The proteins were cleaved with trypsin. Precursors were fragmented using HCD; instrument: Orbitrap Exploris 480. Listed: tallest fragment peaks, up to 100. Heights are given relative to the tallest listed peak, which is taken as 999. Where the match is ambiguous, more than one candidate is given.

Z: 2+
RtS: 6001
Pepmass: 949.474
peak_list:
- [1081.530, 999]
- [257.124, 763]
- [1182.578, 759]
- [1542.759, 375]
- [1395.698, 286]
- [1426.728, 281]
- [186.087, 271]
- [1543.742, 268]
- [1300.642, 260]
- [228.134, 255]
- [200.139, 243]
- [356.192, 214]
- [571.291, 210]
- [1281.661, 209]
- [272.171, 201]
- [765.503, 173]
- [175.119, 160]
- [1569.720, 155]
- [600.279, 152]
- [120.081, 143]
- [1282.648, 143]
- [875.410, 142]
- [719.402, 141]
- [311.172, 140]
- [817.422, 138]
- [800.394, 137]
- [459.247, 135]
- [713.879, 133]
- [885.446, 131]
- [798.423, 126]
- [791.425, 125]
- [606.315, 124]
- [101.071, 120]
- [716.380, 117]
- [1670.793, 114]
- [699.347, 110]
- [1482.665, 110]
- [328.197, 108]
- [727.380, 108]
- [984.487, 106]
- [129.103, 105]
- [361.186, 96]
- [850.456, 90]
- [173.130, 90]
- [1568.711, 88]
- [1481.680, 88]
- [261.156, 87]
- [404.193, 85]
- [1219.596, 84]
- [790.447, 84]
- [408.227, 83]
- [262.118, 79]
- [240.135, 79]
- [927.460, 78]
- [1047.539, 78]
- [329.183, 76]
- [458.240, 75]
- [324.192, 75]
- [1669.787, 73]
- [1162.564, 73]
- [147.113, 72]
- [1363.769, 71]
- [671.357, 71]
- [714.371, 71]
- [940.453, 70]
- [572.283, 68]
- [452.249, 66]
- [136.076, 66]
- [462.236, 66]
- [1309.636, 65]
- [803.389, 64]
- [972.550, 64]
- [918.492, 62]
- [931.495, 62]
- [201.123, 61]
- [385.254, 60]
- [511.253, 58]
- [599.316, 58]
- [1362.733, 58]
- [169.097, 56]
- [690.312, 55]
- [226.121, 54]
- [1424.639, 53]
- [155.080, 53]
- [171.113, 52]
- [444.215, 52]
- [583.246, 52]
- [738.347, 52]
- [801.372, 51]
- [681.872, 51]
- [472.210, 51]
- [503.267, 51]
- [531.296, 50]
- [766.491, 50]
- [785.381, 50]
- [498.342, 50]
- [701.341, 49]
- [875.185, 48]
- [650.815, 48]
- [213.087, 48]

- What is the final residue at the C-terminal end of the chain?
  That is lysine (K).

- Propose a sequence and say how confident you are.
  GQAVFNVTPGEAGVYFNK
Estimated confidence: 99%
Alternatives: -

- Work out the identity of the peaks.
  imm. Q 101.071; imm. F 120.081; y1-H2O 129.103; imm. Y 136.076; y1 147.113; internal-PG 155.080; internal-AV 171.113; internal-VT-CO 173.130; b2 186.087; internal-VT 201.123; b3 257.124; y2 261.156; internal-FN 262.118; a4 328.197; b4 356.192; internal-VFN 361.186; y3 408.227; internal-FNVT 462.236; b5 503.267; internal-PGEAGV 511.253; y4 571.291; b6-NH3 600.279; b7-NH3 699.347; b7 716.380; y6 727.380; y7 798.423; b8-NH3 800.394; b8 817.422; y8 927.460; p-H2O++ 940.453; y9 984.487; y10 1081.530; y11 1182.578; y12 1281.661; b14-H2O 1309.636; y13 1395.698; y14 1542.759
Probably co-isolated: NLTSGDFDEQALFFHR (2+), giving y1 175.119; b2 228.134; b3 329.183; y3 459.247; y4 606.315; y5 719.402; y7 918.492; y8 1047.539; y9 1162.564; y12 1481.680; y13 1568.711